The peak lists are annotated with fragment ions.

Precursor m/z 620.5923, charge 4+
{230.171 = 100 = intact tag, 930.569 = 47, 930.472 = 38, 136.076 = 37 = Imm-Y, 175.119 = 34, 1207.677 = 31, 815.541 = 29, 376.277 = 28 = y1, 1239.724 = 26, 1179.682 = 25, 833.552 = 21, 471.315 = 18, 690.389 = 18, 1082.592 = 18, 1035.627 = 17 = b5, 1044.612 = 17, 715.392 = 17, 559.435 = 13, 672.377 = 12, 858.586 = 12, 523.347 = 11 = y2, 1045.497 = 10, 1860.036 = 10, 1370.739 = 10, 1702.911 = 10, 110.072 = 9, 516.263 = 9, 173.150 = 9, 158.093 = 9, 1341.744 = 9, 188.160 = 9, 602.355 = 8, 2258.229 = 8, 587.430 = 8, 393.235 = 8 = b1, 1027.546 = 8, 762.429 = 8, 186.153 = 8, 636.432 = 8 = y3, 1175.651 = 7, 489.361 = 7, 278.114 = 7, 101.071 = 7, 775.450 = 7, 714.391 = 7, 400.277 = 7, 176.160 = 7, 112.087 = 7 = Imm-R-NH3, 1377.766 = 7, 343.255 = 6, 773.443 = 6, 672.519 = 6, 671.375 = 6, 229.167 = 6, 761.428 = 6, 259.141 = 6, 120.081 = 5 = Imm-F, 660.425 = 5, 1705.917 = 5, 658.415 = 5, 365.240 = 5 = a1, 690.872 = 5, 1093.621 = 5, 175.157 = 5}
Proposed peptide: (tmt)-YK(tmt)AVDSSSM(ox)REDLFK(tmt) (confidence 0.90)
Molecular formula: C101[13C]12H182N23[15N]3O33S
Monoisotopic mass: 2478.3397 Da
Precursor mass error: +0.2 ppm
Explained intensity: 26%
Cleavages seen: 5 of 14
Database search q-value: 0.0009
Protein: Transcription elongation regulator 1 (TCERG1, O14776)
Protein positions: 827-841
Stretches of unproven order: K2-D5, S6-D12

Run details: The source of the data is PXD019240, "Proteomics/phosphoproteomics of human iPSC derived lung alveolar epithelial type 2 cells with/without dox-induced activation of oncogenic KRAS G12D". Sample source (organism): Homo sapiens. Conditions of this sample: strain: iPSC line with NKX2-1 GFP and SFTPC tdTomato reporters; material: iPSC-derived alveolar epithelial type 2 cells; genotype: doxycycline-inducible KRAS G12D in AAVS1; extract: whole proteome; tmt mix: doxycycline vs vehicle. Digestion of the proteins employed trypsin. Measurements were performed with Q Exactive HF-X as the instrument. Fragment peaks have been charge-reduced to 1+ wherever their charge could be determined.